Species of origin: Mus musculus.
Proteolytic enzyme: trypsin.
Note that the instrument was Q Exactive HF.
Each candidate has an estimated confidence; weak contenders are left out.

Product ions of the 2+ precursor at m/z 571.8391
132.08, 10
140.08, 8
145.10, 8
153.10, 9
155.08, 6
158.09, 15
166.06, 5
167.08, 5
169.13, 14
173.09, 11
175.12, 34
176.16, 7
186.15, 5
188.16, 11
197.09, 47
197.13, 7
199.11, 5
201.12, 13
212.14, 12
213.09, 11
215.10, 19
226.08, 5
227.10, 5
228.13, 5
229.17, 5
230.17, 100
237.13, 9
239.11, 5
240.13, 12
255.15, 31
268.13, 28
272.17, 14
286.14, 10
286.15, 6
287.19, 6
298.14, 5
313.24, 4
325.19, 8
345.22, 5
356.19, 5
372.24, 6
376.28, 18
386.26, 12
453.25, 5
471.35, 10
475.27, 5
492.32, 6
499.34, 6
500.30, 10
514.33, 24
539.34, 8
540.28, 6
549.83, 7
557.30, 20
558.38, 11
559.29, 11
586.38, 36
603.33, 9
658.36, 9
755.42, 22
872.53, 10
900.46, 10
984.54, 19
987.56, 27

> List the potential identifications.
DLK[TMT6plex]PSTPR (0.98)

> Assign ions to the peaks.
230.17  whole tag
586.38  b3
175.12  y1
255.15  y2-NH3
268.13  int PST-H2O
514.33  y7 2+
557.30  y5
158.09  y1-NH3
272.17  y2
201.12  a2
558.38  a3
286.14  int PST
540.28  y5-NH3
356.19  y3-NH3